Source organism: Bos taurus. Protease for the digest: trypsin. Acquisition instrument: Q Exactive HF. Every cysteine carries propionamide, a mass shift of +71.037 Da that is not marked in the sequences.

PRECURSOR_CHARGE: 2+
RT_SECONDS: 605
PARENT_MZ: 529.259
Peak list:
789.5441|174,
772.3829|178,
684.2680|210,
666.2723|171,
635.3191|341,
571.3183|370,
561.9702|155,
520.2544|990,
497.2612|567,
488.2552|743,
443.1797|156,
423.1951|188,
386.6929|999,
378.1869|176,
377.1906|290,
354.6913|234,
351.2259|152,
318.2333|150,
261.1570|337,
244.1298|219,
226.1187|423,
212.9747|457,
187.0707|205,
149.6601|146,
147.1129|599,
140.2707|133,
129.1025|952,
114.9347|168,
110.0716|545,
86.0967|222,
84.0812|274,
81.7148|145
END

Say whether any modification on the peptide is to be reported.
Yes. To report: oxidation on M7.

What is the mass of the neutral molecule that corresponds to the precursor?
1056.503 Da, from (m/z − 1.00728) × 2.

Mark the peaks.
84.0812 = imm(K-NH3); 86.0967 = imm(L/I); 110.0716 = imm(H); 129.1025 = y1-H2O; 147.1129 = y1; 187.0707 = b2; 244.1298 = y2-NH3; 261.1570 = y2; 354.6913 = y7-CH4SO++; 386.6929 = y7++; 423.1951 = b4; 497.2612 = precursor-CH4SO++; 520.2544 = precursor-H2O++; 571.3183 = y6-CH4SO; 635.3191 = y6; 666.2723 = b7-H2O; 684.2680 = b7; 772.3829 = y7

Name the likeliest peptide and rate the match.
EGVHGGM(+15.99)INK
Confidence: almost certain, 99%
Close rivals: none